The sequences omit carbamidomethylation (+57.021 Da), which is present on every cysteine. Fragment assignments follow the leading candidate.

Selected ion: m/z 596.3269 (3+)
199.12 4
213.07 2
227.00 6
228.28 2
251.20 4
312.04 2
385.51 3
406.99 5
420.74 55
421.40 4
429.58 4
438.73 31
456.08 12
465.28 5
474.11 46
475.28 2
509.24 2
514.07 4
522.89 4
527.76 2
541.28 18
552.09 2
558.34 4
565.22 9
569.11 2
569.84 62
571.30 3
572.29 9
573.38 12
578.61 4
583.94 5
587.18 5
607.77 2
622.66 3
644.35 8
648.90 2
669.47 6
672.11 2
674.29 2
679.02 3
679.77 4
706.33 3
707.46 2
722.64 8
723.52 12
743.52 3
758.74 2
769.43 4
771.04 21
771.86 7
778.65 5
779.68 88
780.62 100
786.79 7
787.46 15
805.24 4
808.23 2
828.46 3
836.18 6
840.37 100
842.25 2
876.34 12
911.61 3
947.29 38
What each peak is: y5 at 573.38; y6 +A at 644.35; y7 +V at 743.52; y8 +P at 840.37; y8²⁺ at 420.74; y9 +A at 911.61; y9²⁺ at 456.08; b3 +DYK at 406.99; b7 at 805.24; b8 +A at 876.34; b8²⁺ at 438.73; b9 +A at 947.29; b9²⁺ at 474.11; b10²⁺ +P at 522.89; b11²⁺ +V at 572.29; b7-H2O at 787.46
Candidate: DYKPSTLAAPVAPSELK
Est. probability: 99%
Competing matches: none in contention
PTMs: none
Calculated mass: 1785.9513 Da
Error: +4.3 ppm
Matched intensity: 44%
Cleavages seen: 7 of 16
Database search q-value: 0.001

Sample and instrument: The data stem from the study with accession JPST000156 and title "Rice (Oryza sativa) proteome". This one is from Oryza sativa. Digestion protease: trypsin. Analysis was carried out on LTQ Orbitrap. Fragment tolerance: 0.5 m/z.